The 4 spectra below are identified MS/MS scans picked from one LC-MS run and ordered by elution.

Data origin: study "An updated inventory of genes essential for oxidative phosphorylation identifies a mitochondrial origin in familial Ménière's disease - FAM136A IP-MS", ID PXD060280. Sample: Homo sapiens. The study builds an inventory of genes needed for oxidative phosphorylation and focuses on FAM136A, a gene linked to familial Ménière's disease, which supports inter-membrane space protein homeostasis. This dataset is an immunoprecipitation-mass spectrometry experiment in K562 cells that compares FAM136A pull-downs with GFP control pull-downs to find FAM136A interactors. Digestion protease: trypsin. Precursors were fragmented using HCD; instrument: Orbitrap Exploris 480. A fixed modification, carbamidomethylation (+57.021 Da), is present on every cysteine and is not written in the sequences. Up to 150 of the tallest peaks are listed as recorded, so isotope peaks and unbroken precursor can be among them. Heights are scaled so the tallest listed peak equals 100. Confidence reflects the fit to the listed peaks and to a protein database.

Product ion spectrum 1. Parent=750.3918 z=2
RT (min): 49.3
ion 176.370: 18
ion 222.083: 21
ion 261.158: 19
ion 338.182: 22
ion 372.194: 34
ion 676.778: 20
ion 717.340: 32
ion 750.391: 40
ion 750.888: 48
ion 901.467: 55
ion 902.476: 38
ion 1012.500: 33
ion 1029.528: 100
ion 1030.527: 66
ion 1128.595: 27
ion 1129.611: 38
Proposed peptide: VSGQVQALQNHYR (prob. 90%)
Ions assigned: 338.182 y2; 372.194 b4; 717.340 y5; 750.391 precursor²⁺; 750.888 precursor²⁺ isotope; 901.467 y7; 902.476 y7 isotope; 1012.500 y8-NH3; 1029.528 y8; 1030.527 y8 isotope; 1128.595 y9

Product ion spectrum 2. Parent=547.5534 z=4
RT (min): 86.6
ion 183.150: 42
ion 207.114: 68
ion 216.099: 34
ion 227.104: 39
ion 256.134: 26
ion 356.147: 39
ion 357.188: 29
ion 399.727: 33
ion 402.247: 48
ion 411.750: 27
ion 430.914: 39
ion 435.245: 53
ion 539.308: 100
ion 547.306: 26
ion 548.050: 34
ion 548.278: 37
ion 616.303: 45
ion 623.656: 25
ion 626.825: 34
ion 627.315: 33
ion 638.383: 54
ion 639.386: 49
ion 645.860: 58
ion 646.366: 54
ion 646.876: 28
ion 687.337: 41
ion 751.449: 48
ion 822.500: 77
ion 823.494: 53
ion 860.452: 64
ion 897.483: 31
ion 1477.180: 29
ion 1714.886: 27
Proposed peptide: REDKSPIAPEELALVHNLR (prob. 90%)
Ions assigned: 227.104 int PE; 256.134 b4-H2O²⁺; 356.147 int PEE; 357.188 b6²⁺; 402.247 y3; 411.750 y7²⁺; 430.914 y11³⁺; 539.308 y4; 616.303 b5; 626.825 b11²⁺; 638.383 y5; 645.860 y11²⁺; 646.366 y11²⁺ isotope; 751.449 y6; 822.500 y7; 897.483 b8

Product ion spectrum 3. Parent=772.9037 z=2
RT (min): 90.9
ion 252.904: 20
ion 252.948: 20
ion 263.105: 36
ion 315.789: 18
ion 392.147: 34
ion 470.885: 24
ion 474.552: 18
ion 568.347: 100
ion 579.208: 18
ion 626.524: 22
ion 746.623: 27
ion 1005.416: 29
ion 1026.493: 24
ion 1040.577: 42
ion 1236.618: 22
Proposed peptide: FDELSASNLPPNLK (prob. 90%)
Ions assigned: 263.105 b2; 392.147 b3; 568.347 y5; 1040.577 y10

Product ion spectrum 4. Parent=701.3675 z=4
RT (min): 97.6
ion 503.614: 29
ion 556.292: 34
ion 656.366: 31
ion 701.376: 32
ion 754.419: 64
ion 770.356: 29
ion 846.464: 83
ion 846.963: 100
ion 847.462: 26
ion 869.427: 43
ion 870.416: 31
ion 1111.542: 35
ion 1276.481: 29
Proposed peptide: TRGYEYVLEPSPVSLPLDRPQETR (prob. 90%)
Ions assigned: 556.292 y9²⁺; 656.366 y11²⁺; 701.376 precursor⁴⁺; 754.419 y13²⁺; 770.356 b6; 846.464 y15²⁺; 846.963 y15²⁺ isotope; 847.462 y15²⁺ 2nd isotope; 869.427 b7; 1111.542 b9